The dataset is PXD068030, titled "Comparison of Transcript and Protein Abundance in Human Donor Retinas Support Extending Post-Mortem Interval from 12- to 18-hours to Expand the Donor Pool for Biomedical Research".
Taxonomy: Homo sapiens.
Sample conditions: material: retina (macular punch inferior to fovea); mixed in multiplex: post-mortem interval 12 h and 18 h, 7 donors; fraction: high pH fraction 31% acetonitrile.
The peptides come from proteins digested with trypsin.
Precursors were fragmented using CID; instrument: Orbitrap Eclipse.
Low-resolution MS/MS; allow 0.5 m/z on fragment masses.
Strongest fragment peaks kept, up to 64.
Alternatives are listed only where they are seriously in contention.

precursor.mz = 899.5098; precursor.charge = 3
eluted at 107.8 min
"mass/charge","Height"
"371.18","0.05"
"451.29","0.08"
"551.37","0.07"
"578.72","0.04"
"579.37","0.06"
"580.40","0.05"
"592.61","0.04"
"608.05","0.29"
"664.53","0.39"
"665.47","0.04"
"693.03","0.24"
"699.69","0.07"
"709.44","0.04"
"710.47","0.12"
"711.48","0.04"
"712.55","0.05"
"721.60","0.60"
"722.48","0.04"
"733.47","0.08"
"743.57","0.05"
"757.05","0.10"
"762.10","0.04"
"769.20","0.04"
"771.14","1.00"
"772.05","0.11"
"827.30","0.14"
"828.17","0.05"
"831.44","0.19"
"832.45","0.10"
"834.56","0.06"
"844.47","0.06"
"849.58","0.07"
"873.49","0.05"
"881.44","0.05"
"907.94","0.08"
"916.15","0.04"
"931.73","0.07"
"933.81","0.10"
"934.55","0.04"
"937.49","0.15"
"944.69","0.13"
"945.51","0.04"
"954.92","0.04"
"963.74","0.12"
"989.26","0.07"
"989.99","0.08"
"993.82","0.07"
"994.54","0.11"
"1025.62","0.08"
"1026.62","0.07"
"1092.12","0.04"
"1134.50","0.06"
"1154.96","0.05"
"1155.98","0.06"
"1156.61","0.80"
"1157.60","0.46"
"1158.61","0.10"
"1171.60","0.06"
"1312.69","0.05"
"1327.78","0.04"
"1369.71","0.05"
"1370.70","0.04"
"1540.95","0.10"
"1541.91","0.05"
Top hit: (tmtpro)-SLDLTGPLLLGGVPDLPESFPVR
Confidence in the match: 90%
PTMs: a TMTpro tag on the N-terminus | Formula: C118[13C]7H203N27[15N]2O36 | Theoretical neutral mass: 2695.5121 Da | Protein: Cadherin EGF LAG seven-pass G-type receptor 2 (CELSR2, Q9HCU4) | Location: 1516-1538 | Protein's organism: Homo sapiens | Observed mass: 2695.508 Da | Residues whose order the peaks leave open: S1-L4, G6-L9, P14-D15, P17-F20, P21-R23
Assignments:
371.18,y3
608.05,b9 2+
664.53,b10 2+
693.03,b11 2+
712.55,b12-H2O 2+
721.60,b12 2+
733.47,b4
762.10,b13-H2O 2+
771.14,b13 2+
831.44,y7
832.45,y7 isotope
834.56,b5
873.49,b6-H2O
933.81,b16 2+
944.69,y8
945.51,y8 isotope
1156.61,y10
1157.60,y10 isotope
1312.69,y12
1327.78,b10
1369.71,y13
1370.70,y13 isotope
1540.95,b13
1541.91,b13 isotope